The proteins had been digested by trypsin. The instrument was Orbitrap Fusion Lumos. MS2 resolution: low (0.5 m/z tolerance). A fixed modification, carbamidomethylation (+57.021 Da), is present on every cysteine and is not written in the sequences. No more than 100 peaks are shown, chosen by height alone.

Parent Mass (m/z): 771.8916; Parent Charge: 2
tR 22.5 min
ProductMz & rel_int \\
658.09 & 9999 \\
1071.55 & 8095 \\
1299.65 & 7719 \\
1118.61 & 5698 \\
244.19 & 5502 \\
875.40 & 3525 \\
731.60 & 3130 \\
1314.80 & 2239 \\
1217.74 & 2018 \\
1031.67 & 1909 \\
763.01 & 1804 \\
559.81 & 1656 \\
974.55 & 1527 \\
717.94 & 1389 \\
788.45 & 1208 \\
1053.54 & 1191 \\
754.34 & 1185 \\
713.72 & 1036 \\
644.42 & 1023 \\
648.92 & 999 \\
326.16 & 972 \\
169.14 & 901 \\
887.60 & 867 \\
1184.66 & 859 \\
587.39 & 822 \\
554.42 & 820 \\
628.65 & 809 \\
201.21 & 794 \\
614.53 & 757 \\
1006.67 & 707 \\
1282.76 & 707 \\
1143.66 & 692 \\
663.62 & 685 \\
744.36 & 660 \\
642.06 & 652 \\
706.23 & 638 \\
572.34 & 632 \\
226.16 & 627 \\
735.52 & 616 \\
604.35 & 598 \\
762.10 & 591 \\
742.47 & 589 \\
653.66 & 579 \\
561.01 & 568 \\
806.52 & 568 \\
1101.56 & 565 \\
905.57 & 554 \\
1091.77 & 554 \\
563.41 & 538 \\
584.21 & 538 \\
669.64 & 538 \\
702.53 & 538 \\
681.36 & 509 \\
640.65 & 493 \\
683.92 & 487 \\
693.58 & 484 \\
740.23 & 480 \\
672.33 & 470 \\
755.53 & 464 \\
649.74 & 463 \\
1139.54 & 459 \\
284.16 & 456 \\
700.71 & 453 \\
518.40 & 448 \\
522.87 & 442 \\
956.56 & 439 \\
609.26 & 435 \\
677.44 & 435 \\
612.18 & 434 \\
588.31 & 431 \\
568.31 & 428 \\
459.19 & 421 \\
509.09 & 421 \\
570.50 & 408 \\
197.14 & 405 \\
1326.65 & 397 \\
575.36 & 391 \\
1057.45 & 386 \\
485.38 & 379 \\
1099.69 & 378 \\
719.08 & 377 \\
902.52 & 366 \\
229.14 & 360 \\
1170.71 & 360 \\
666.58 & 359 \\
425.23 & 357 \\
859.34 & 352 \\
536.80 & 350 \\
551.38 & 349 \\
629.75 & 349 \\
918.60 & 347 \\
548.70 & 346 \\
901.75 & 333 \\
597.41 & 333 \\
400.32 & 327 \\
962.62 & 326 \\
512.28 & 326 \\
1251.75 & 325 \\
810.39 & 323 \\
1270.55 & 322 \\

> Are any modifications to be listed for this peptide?
None to report.

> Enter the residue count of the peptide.
Its length is 15 residues.

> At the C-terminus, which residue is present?
K (lysine).

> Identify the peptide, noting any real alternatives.
DLPVSGSGQNKTDPK
Estimated confidence: 99%
Could also be: none close

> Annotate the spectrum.
244.19 -> y2, 702.53 -> y6, 887.60 -> y8, 974.55 -> y9, 1031.67 -> y10, 1118.61 -> y11, 559.81 -> y11^2, 1217.74 -> y12, 1314.80 -> y13, 658.09 -> y13^2, 229.14 -> b2, 326.16 -> b3, 425.23 -> b4, 512.28 -> b5, 1184.66 -> b12, 1299.65 -> b13, 956.56 -> y9-H2O, 1101.56 -> y11-NH3, 648.92 -> y13-H2O^2, 551.38 -> b6-H2O, 201.21 -> a2, 763.01 -> parent-H2O^2

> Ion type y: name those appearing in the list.
y2, y6, y8, y9, y10, y11, y12 and y13.

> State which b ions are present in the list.
b2, b3, b4, b5, b12 and b13.